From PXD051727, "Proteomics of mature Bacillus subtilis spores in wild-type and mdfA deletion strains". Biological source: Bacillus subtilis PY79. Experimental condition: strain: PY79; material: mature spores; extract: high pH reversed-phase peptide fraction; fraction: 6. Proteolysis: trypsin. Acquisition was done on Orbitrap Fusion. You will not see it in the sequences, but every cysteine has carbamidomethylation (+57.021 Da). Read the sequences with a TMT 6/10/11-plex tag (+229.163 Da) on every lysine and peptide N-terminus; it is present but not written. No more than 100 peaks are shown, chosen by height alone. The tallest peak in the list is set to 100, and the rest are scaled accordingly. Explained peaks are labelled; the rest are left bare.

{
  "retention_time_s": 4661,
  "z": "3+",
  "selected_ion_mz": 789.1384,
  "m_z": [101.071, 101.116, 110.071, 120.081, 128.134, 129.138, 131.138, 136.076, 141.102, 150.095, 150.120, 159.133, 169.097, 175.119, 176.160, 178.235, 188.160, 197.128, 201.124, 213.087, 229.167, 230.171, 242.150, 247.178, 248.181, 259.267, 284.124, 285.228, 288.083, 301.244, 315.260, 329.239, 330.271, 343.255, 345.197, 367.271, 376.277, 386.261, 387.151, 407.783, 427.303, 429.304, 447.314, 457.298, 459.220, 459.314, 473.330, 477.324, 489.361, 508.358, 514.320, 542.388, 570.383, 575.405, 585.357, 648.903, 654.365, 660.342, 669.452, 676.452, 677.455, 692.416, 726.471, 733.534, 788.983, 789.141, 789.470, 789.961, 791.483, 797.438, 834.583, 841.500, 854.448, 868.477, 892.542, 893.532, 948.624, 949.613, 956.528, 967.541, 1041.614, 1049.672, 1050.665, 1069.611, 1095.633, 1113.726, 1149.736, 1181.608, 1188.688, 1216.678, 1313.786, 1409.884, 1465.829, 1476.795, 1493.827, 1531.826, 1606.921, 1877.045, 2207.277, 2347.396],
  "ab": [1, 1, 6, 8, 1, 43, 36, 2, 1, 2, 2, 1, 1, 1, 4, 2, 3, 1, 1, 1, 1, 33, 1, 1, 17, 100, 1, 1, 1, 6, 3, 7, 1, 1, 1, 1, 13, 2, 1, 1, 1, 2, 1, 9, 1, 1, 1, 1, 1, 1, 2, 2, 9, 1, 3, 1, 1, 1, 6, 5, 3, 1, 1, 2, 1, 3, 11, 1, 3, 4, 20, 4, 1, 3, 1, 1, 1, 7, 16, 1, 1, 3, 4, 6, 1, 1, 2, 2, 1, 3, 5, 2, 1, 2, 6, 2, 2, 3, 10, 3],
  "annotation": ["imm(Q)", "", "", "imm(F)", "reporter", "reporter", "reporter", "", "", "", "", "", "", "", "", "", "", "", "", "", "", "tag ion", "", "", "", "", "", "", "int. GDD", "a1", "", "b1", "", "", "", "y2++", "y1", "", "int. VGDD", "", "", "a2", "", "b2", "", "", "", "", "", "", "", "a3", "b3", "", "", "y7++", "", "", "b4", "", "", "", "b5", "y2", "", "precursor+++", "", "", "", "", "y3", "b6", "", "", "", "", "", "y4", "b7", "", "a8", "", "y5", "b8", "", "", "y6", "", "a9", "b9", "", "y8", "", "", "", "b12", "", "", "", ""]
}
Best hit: VQLVGDDLFVTN(deam)TKK, probability 99%
Mods: deamidation on N12 | Elemental formula: C99[13C]12H184N21[15N]3O31 | Share of listed intensity explained: 50% | Bonds covered: 14 of 14 | From protein: Enolase (eno, P37869) | Residues: 309-323